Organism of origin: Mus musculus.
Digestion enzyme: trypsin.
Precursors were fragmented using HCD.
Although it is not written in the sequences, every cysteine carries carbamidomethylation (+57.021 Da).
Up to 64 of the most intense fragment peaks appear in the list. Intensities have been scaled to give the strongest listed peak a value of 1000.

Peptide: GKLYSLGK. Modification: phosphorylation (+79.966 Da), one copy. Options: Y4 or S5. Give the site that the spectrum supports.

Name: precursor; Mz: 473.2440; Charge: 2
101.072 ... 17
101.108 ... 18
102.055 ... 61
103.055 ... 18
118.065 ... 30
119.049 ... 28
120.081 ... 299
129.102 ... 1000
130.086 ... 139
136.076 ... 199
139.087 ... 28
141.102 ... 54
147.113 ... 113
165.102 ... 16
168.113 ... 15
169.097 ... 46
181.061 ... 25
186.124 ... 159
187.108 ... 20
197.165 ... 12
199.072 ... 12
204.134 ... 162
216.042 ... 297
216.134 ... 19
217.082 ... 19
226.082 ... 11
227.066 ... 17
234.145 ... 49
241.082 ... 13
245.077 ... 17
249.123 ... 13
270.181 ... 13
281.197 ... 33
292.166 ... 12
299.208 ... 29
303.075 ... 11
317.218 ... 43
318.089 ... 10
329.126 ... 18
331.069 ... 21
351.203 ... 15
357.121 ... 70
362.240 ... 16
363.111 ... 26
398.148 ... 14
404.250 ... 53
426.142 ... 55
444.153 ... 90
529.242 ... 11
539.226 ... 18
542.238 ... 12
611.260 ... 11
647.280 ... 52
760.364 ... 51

The modification lies on Y4, hence GKLY(+79.97)SLGK. There is a fit between y4 at 404.250 and b4 at 542.238 and Y4, and none between y4 at 404.250 and b4 at 542.238 and S5.

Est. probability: 0.99
Ion assignments: {"y1": 147.113, "y2": 204.134, "y3": 317.218, "y4": 404.250, "y5": 647.280, "y6": 760.364, "b2": 186.124, "b3": 299.208, "b4": 542.238, "y1-H2O": 129.102, "y1-NH3": 130.086, "y2-NH3": 187.108, "b2-H2O": 168.113, "b2-NH3": 169.097, "b3-H2O": 281.197, "b5-H2O": 611.260, "int LY(+79.97)S-H2O": 426.142, "int LY(+79.97)S": 444.153, "K immonium": 101.108, "Y immonium": 136.076, "Y(ph) immonium": 216.042}